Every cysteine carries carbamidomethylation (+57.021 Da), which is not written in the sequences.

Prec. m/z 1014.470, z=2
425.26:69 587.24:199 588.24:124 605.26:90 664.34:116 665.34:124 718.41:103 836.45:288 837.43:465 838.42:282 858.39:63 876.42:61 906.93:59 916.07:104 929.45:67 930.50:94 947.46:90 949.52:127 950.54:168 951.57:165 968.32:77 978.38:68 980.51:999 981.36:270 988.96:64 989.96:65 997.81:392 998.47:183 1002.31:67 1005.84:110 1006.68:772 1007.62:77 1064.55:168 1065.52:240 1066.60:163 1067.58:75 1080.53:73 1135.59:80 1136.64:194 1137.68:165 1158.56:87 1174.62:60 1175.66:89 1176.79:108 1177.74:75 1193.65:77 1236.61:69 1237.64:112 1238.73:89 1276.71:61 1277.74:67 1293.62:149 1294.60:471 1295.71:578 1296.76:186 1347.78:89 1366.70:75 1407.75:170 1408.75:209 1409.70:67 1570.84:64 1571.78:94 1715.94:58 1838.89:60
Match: QADGSYLGTADIGDFDNIR - good
Modifications: none
Formula: C86H130N24O33
Precursor neutral mass: 2026.925 Da
Peak assignments: 605.26 b6-NH3+ | 664.34 y5+ | 718.41 b7-NH3+ | 836.45 y7+ | 876.42 b9-NH3+ | 947.46 b10-NH3+ | 949.52 y8+ | 950.54 y18++ | 1005.84 parent-H2O++ | 1064.55 y9+ | 1135.59 y10+ | 1174.62 b12-H2O+ | 1175.66 b12-NH3+ | 1236.61 y11+ | 1276.71 y12-NH3+ | 1293.62 y12+

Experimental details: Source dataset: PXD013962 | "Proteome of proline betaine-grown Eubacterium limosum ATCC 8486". Organism(s): Eubacterium limosum. Conditions of this sample: strain: ATCC 8486; material: cells; medium: defined medium with 50 mM proline betaine; treatment: growth substrate proline betaine. The proteins underwent trypsin digestion. The spectra were recorded on Orbitrap Fusion. The fragment scans are low resolution (about ±0.5 m/z).